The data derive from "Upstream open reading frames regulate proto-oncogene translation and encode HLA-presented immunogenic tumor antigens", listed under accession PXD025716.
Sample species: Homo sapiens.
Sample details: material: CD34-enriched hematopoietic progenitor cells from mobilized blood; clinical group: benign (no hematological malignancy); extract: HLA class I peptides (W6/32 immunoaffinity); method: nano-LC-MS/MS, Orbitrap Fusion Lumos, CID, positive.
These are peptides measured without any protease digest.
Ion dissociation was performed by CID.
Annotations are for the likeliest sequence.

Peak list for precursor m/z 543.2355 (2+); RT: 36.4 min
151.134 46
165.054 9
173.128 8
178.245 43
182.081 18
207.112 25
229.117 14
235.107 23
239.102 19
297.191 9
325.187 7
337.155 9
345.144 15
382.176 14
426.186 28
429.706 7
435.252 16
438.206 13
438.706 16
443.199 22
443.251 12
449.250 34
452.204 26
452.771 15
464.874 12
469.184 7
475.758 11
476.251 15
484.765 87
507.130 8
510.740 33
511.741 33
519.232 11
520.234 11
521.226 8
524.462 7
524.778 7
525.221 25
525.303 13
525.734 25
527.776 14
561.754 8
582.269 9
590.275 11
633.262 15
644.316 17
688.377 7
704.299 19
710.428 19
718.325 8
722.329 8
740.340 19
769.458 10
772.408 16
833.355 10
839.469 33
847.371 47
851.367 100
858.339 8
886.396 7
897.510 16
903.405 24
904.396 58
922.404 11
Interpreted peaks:
mz,ion
182.081,y1 +Y
239.102,y2 +G
633.262,y5 +HQE
704.299,y6 +A
851.367,y7 +F
426.186,y7++
922.404,y8 +A
235.107,b2 +YA
382.176,b3 +F
590.275,b5 +AH
718.325,b6 +Q
847.371,b7 +E
904.396,b8 +G
833.355,y7-H2O
207.112,a2
Candidate: YAFAHQEGY (99%)
Modifications: none | Formula: C51H64N12O15 | Theoretical neutral mass: 1084.4614 Da | Error: -4.6 ppm | Cleavages seen: 8 of 8 | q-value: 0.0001 | Source protein: Probable phospholipid-transporting ATPase IM (ATP8B4, Q8TF62) | Position in protein: 1130-1138 | Species: Homo sapiens
Another precursor seems to contribute: M[Oxidation]PSHLGTYY [z=2] - y2 345.144, b4 469.184, b5 582.269, b7 740.340, b8 903.405